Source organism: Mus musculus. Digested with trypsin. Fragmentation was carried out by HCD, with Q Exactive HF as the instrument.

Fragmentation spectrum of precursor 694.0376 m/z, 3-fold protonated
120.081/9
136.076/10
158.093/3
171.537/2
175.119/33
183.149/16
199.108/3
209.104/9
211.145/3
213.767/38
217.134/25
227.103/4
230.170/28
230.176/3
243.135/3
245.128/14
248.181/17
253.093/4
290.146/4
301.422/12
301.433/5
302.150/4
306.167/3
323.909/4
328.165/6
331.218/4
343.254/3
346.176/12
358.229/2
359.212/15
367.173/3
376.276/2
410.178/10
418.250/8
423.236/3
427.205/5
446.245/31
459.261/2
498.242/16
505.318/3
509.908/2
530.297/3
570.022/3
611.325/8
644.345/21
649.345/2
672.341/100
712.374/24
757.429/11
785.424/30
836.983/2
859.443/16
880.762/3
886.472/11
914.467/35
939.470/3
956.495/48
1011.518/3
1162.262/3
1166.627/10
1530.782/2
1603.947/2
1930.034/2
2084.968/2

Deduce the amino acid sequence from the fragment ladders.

The precursor has m/z 694.0376 and charge 3+, which gives a neutral mass of 2079.091 Da.

y series from the C-terminal end, starting value H2O + H+ (19.018):
y1 175.119: +156.101 = R
y2 290.146: +115.027 = D
y3 427.205: +137.059 = H
y4 498.242: +71.037 = A
y5 611.325: +113.083 = L/I
y6 712.374: +101.049 = T
y7 859.443: +147.069 = F
y8 956.495: +97.052 = P
y10 1166.627: +210.132 = possibly L/I + P
End of the y ladder to MH+: 913.47 = a gap that this step does not resolve

b ladder from the N-terminus, baseline proton = 1.007:
b1 359.212: +358.205 = E with the terminal +229.16
b2 446.245: +87.033 = S
b4 672.341: +226.096 = possibly E + P
b5 785.424: +113.083 = L/I
b6 914.467: +129.043 = E
b7 1011.518: +97.051 = P

From b 1011.518, y 956.495 and the neutral mass: 113.09 = L/I

Putting the steps together: (+229.16)-ES[226.096]LEPLPFTLAHDR. This is not a full sequence. L is written for L/I.

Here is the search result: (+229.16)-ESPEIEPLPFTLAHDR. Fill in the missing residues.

Gap 226.096 -> PE (226.095)
Calculated mass 2079.084 Da; observed 2079.091 Da.

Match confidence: confident, 99%
Annotation: {"y1+": 175.119, "y2+": 290.146, "y3+": 427.205, "y4+": 498.242, "y5+": 611.325, "y5++": 306.167, "y6+": 712.374, "y7+": 859.443, "y8+": 956.495, "y10+": 1166.627, "b1+": 359.212, "b2+": 446.245, "b4+": 672.341, "b5+": 785.424, "b6+": 914.467, "b7+": 1011.518, "y1-NH3+": 158.093, "y3-NH3+": 410.178, "y8-NH3+": 939.470, "a1+": 331.218, "a2+": 418.250, "a4+": 644.345, "a5+": 757.429, "a6+": 886.472, "internal-PL-CO": 183.149, "internal-PE-CO": 199.108, "internal-AH": 209.104, "internal-PL": 211.145, "internal-PF-CO": 217.134, "internal-PE": 227.103, "internal-EI": 243.135, "internal-PF": 245.128, "internal-HD": 253.093, "internal-PFT-H2O": 328.165, "internal-PFT": 346.176, "internal-TLAH": 423.236, "internal-LPFT": 459.261, "internal-PFTLA": 530.297, "immonium F": 120.081, "whole tag": 230.170}